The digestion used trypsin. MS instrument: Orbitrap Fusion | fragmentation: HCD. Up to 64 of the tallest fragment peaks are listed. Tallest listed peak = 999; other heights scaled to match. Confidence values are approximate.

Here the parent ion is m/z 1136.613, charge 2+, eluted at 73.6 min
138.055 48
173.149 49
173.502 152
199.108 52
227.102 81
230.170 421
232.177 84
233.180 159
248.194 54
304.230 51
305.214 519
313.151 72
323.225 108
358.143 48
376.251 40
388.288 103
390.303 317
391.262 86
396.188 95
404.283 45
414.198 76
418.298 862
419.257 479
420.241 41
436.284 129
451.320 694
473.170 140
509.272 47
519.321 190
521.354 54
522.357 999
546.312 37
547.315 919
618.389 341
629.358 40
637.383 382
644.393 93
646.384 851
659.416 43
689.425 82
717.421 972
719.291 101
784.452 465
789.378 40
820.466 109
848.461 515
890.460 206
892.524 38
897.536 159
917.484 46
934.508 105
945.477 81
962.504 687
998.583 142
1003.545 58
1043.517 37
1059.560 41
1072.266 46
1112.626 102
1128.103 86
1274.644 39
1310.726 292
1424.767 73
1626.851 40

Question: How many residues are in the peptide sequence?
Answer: 15 residues long.

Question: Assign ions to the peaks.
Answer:
| m/z | ion |
|---|---|
| 451.320 | y_1 +K(+304.21) |
| 522.357 | y_2 +A |
| 637.383 | y_3 +D |
| 784.452 | y_4 +F |
| 897.536 | y_5 +I |
| 998.583 | y_6 +T |
| 1112.626 | y_7 +N |
| 1310.726 | y_9 +PT |
| 1424.767 | y_10 +N |
| 1626.851 | y_12 +AM |
| 419.257 | b_1 +(+304.21)-N |
| 547.315 | b_2 +Q |
| 646.384 | b_3 +V |
| 717.421 | b_4 +A |
| 848.461 | b_5 +M |
| 962.504 | b_6 +N |
| 1059.560 | b_7 +P |
| 1274.644 | b_9 +TN |
| 629.358 | b_3-NH3 |
| 945.477 | b_6-NH3 |
| 391.262 | a_1 |
| 519.321 | a_2 |
| 618.389 | a_3 |
| 689.425 | a_4 |
| 820.466 | a_5 |
| 934.508 | a_6 |
| 1128.103 | precursor-NH3++ |
| 199.108 | PT internal |
| 313.151 | NPT internal |
| 414.198 | PTNT internal |
| 305.214 | whole tag |

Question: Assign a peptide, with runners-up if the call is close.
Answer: (+304.21)-NQVAMNPTNTIFDAK(+304.21) (confidence 99%)

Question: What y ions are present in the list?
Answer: y1, y2, y3, y4, y5, y6, y7, y9, y10 and y12.

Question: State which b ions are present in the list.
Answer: b1, b2, b3, b4, b5, b6, b7 and b9.